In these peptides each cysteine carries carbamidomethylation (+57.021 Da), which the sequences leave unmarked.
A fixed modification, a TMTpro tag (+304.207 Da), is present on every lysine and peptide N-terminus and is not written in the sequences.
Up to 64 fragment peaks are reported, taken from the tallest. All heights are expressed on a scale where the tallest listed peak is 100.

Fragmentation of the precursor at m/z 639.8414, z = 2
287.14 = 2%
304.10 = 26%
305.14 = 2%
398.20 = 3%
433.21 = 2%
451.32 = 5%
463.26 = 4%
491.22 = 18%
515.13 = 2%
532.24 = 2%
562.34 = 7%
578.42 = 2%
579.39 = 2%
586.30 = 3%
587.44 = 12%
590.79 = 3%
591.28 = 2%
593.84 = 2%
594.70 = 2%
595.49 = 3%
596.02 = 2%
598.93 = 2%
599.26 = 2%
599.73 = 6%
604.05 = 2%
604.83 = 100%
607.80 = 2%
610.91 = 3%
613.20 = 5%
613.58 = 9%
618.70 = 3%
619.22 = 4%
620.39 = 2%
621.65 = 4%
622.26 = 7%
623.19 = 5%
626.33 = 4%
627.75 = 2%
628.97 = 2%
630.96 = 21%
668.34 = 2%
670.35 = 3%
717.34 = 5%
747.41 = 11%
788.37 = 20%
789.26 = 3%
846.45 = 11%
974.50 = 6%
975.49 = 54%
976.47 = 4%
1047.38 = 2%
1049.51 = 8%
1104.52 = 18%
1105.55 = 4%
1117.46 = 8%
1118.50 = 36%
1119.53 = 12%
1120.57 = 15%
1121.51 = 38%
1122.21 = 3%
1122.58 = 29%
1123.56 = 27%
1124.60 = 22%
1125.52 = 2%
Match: WAGQVEER
Estimated confidence: high, 99%
Mods: only the fixed ones
Calculated mass: 1277.6689 Da
Precursor mass error: -0.5 ppm
Cleavages seen: 7 of 7
Observed mass: 1277.668 Da
Stretches of unproven order: none
Assigned peaks: [(975.49, "b6"), (304.10, "y2"), (630.96, "precursor-H2O(2+)"), (788.37, "y7"), (491.22, "b1"), (1104.52, "b7"), (747.41, "b4"), (846.45, "b5"), (562.34, "b2"), (717.34, "y6"), (976.47, "b6+i"), (463.26, "a1"), (1105.55, "b7+i"), (619.22, "b3"), (789.26, "y7+i"), (532.24, "y4"), (591.28, "a3"), (620.39, "b3+i"), (287.14, "y2-NH3"), (433.21, "y3")]

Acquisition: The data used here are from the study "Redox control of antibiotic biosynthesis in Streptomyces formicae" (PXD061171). Biological source: Streptomyces formicae. Recorded for this sample: material: whole-cell biomass; medium: SFM agar; time: 5 days growth. The proteins were cleaved with trypsin. Which instrument and fragmentation? Orbitrap Eclipse and CID. Fragment masses are of low resolution, good to about 0.5 m/z.